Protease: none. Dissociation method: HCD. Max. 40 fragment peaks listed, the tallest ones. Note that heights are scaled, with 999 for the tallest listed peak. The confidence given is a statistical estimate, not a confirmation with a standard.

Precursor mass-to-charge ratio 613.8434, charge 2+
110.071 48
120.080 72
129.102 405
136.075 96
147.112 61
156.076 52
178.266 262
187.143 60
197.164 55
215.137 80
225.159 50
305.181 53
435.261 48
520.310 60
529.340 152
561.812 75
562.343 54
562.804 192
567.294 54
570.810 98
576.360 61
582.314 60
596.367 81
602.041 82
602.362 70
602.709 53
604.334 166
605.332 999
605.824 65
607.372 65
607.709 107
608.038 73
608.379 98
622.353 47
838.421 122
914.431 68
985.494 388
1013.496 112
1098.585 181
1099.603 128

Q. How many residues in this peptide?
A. The peptide is 11 residues long.

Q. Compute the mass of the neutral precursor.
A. 1225.672 Da, the result of (m/z minus 1.00728) times 2.

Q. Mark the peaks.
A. 147.11: y1, 305.18: y3, 622.35: y6, 838.42: y8, 985.49: y9, 1098.59: y10, 605.33: b5, 129.10: y1-H2O, 225.16: b2-NH3, 120.08: imm(F)

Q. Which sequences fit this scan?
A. KLFSEGLFSAK
Probability correct: 99%
Alternatives: none